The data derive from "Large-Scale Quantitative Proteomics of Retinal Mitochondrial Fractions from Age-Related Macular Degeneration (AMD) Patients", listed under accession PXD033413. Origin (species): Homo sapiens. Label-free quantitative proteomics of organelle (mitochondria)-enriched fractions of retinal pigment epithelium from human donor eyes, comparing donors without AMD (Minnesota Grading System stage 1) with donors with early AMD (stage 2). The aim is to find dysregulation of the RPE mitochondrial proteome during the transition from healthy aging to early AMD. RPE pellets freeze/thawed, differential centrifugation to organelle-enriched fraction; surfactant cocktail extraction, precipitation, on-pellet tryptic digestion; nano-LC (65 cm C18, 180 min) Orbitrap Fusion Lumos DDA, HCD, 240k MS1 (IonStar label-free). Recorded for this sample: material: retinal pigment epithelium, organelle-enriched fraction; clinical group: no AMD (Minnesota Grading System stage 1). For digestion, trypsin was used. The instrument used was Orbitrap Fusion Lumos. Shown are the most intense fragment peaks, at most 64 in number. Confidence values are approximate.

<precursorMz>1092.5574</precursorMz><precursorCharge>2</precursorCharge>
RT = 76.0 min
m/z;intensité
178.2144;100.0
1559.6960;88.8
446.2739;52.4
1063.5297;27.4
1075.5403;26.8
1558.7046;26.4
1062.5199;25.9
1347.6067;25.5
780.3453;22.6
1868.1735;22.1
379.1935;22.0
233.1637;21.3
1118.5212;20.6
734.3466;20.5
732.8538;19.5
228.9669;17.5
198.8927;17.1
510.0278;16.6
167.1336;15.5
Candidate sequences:
1. KYSPGYNTEVGDKWIWLK (toss-up, 60%)
Neutral mass: 2183.100 Da
Peak assignments:
446.2739  y(3)
379.1935  b(3)